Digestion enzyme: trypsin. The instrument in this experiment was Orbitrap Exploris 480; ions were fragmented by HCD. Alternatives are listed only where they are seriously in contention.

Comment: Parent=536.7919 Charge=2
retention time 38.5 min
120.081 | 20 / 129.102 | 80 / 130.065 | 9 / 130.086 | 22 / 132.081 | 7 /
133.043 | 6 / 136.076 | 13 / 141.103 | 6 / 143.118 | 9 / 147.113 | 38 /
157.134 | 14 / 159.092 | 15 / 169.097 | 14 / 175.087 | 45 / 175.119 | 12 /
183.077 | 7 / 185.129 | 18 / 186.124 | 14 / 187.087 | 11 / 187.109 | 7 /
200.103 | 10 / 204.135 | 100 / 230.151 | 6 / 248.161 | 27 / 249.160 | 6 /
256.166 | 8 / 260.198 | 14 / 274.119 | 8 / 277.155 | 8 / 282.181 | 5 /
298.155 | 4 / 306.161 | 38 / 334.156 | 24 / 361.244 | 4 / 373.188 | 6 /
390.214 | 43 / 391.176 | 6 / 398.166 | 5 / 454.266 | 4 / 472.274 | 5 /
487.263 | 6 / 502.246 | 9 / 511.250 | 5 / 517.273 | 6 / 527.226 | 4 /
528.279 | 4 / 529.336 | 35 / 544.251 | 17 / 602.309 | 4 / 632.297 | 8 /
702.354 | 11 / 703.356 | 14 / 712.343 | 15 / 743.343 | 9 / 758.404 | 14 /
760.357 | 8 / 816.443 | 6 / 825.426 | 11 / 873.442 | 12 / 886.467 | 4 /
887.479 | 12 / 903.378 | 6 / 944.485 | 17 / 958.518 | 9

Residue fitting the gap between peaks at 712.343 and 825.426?
The spacing comes out at 113.083. That corresponds to leucine or isoleucine (L/I), residue mass 113.084.

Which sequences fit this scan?
KWNDPAITK - very high, 99%

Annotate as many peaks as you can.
{"147.11": "y1", "248.16": "y2", "361.24": "y3", "529.34": "y5", "758.40": "y7", "944.49": "y8", "544.25": "b4", "712.34": "b6", "825.43": "b7", "129.10": "y1-H2O", "130.09": "y1-NH3", "230.15": "y2-H2O", "256.17": "y5-H2O^2", "298.16": "b2-NH3", "527.23": "b4-NH3", "528.28": "prec-NH3^2", "282.18": "int PAI", "398.17": "int NDPA", "159.09": "immonium W"}

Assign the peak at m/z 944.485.
The annotation at m/z 944.485 is y8, which stands for the last 8 residues (WNDPAITK), charge 1+.

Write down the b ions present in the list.
b4, b6 and b7.

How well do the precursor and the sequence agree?
The mass error is -1.9 ppm, as the calculated m/z is 536.7929.

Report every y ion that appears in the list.
y1, y2, y3, y5, y7 and y8.